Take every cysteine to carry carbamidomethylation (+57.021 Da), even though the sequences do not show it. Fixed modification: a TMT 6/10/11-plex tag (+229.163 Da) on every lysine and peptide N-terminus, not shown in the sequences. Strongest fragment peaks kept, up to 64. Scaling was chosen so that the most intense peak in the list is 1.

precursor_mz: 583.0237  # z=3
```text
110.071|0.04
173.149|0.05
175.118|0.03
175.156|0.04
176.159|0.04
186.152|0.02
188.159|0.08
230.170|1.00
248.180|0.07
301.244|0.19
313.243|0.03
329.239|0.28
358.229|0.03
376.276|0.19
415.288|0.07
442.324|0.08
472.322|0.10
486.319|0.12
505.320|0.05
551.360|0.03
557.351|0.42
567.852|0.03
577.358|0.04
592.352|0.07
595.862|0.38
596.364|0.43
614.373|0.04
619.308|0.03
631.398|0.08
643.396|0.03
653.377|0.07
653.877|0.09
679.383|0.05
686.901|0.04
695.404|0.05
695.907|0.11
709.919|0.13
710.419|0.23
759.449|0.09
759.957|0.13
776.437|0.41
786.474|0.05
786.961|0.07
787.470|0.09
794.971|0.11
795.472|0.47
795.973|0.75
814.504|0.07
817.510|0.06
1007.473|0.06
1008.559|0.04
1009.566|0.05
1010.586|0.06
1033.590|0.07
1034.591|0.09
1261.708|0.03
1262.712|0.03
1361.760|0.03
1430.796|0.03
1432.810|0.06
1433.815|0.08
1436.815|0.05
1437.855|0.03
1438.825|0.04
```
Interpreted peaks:
376.276  y1 +K
505.320  y2 +E
592.352  y3 +S
679.383  y4 +S
776.437  y5 +P
595.862  y7++ +GK
653.377  y8++ +D
709.919  y9++ +L
329.239  b1 +V
442.324  b2 +L
557.351  b3 +D
614.373  b4 +G
486.319  b5++ +K
596.364  b4-H2O
301.244  a1
643.396  LDGK internal
230.170  whole tag
653.877  y8++ isotope
Best hit: VLDGKPSSEK
Confidence: 99%
Alternatives: none close
Modified residues: only the fixed ones
Molecular formula: C69[13C]12H138N15[15N]3O23
Theoretical neutral mass: 1746.0496 Da
Mass error: -0.2 ppm
Bonds covered: 9 of 9
Observed mass: 1746.049 Da
Order not shown by the fragments: none

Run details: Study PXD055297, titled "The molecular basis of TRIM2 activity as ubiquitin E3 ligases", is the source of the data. Species listed for the study: Homo sapiens and Mus musculus. Experimental condition: method: TMT isobaric labelling, high pH reversed-phase fractionation, nanoLC-MS/MS DDA; fraction: fraction 3. Proteins were subjected to digestion with trypsin. The fragmentation method was HCD.